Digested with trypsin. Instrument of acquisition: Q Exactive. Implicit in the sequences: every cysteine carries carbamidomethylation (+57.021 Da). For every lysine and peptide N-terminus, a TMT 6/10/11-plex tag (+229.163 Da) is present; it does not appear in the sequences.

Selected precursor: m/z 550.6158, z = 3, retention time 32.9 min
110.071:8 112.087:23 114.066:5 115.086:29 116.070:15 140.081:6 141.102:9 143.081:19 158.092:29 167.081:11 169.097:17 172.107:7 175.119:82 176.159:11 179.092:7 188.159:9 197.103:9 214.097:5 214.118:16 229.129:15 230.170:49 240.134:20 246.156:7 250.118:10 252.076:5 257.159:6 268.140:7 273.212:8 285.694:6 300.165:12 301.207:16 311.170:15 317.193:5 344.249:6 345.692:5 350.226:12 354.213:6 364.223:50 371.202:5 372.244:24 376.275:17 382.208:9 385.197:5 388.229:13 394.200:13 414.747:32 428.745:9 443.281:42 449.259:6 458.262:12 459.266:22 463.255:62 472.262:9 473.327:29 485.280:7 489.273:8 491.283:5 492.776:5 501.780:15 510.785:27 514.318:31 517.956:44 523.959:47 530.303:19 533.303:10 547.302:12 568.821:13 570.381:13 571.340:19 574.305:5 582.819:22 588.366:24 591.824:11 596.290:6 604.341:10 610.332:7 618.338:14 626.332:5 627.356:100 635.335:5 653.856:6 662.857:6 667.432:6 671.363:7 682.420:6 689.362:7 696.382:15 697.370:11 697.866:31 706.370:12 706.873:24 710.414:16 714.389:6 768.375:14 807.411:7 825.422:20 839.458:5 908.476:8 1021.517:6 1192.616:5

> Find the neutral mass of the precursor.
1648.826 Da = 3 × (m/z − 1.00728).

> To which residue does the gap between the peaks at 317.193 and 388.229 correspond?
A residue mass of 71.037, that of alanine (A), matches the observed gap of 71.036.

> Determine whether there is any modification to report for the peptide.
Yes: phosphorylation on S8.

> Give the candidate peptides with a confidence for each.
AAAAGRES(+79.97)PAAAAAR, secure, 99%

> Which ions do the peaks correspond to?
175.12 is y1 +R; 246.16 is y2 +A; 317.19 is y3 +A; 388.23 is y4 +A; 459.27 is y5 +A; 530.30 is y6 +A; 627.36 is y7 +P; 301.21 is b1 +A; 372.24 is b2 +A; 443.28 is b3 +A; 514.32 is b4 +A; 571.34 is b5 +G; 364.22 is b6^2 +R; 428.75 is b7^2 +E; 596.29 is b10^2 +S(+79.97)PA; 158.09 is y1-17; 229.13 is y2-17; 300.17 is y3-17; 371.20 is y4-17; 610.33 is y7-17; 696.38 is y8-98; 825.42 is y9-98; 626.33 is y14-98^2; 710.41 is b6-17; 839.46 is b7-17; 463.26 is b8-98^2; 547.30 is b10-98^2; 582.82 is b11-98^2; 618.34 is b12-98^2; 653.86 is b13-98^2; 273.21 is a1; 344.25 is a2; 517.96 is precursor-98^3; 115.09 is int AA-28; 141.10 is int PA-28; 143.08 is int AA; 169.10 is int PA; 214.12 is int AAA; 240.13 is int PAA; 311.17 is int PAAA; 382.21 is int PAAAA; 112.09 is imm(R-17); 230.17 is cleaved tag

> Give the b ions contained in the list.
b1, b2, b3, b4, b5, b6, b7 and b10.

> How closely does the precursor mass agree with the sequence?
The error is +0.4 ppm relative to the theoretical m/z of 550.6156.

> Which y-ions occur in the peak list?
y1, y2, y3, y4, y5, y6 and y7.